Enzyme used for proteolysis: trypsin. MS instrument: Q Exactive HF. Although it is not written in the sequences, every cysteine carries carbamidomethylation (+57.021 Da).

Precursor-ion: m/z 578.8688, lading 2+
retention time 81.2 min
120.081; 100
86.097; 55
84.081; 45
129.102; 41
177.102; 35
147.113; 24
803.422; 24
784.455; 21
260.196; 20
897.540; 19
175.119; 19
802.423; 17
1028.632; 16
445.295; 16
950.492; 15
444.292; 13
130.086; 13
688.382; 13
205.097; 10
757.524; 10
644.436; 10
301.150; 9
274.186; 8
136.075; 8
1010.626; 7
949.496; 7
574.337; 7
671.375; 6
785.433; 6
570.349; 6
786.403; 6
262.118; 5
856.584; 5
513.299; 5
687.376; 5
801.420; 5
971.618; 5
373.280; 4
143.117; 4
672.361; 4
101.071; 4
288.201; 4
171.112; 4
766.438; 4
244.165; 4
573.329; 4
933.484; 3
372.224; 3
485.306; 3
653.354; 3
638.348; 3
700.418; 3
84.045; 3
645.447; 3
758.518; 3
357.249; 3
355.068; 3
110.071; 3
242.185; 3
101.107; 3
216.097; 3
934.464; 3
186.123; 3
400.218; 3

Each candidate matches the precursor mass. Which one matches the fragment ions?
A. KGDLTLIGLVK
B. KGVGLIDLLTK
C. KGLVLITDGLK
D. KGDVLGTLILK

Answer: D (KGDVLGTLILK).

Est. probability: 99%
Fragment assignments: y1+ +K = 147.113 | y2+ +L = 260.196 | y3+ +I = 373.280 | y6+ +GTL = 644.436 | y7+ +L = 757.524 | y8+ +V = 856.584 | y9+ +D = 971.618 | y10+ +G = 1028.632 | b2+ +KG = 186.123 | b3+ +D = 301.150 | b4+ +V = 400.218 | b5+ +L = 513.299 | b7+ +GT = 671.375 | b8+ +L = 784.455 | b9+ +I = 897.540 | b10+ +L = 1010.626 | y1-H2O+ = 129.102 | y1-NH3+ = 130.086 | y2-H2O+ = 242.185 | b7-H2O+ = 653.354 | b8-H2O+ = 766.438 | a1+ = 101.107 | a4+ = 372.224 | a5+ = 485.306 | parent-NH3++ = 570.349 | immonium K-NH3 = 84.081 | immonium L/I = 86.097